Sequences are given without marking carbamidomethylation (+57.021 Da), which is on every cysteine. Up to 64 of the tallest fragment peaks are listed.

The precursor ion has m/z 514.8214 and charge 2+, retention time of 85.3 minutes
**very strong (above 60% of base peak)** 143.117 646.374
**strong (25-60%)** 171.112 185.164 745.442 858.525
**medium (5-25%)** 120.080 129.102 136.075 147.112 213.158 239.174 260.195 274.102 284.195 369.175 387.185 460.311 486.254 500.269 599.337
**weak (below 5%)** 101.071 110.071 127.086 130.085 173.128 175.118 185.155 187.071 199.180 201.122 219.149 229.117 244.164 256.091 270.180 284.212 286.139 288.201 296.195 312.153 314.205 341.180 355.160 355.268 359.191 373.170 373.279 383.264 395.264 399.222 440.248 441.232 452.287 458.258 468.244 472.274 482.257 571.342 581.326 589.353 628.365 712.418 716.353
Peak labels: 147.112 = y1 +K, 260.195 = y2 +I, 373.279 = y3 +L, 460.311 = y4 +S, 589.353 = y5 +E, 646.374 = y6 +G, 745.442 = y7 +V, 858.525 = y8 +L, 171.112 = b2 +AV, 284.195 = b3 +L, 383.264 = b4 +V, 129.102 = y1-H2O, 130.085 = y1-NH3, 355.268 = y3-H2O, 571.342 = y5-H2O, 628.365 = y6-H2O, 143.117 = a2, 173.128 = int SL-CO, 185.164 = int VL-CO, 187.071 = int GE, 201.122 = int SL, 213.158 = int VL, 256.091 = int GES-H2O, 270.180 = int LVG, 274.102 = int GES, 286.139 = int VGE, 296.195 = int SLI-H2O, 314.205 = int SLI, 373.170 = int VGES, 387.185 = int GESL, 399.222 = int LVGE
Best match: AVLVGESLIK, 0.99
Calculated mass: 1027.6277 Da
Explained intensity: 80%
Backbone bonds with an ion: 8 of 9
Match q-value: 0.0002
Residues the ladder does not order: A1-V2

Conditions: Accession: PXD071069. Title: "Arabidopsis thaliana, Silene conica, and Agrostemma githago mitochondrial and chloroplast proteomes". Recorded for this sample: organism: Arabidopsis thaliana; strain: Col-0; material: purified chloroplasts from rosette leaves; time: about 9 weeks after sowing; medium: potting mix, short day (10 h light); extract: PreOmics iST lysis, S-trap tryptic digest. For digestion, trypsin was used. Tandem mass spectra were obtained on Q Exactive HF by means of HCD fragmentation.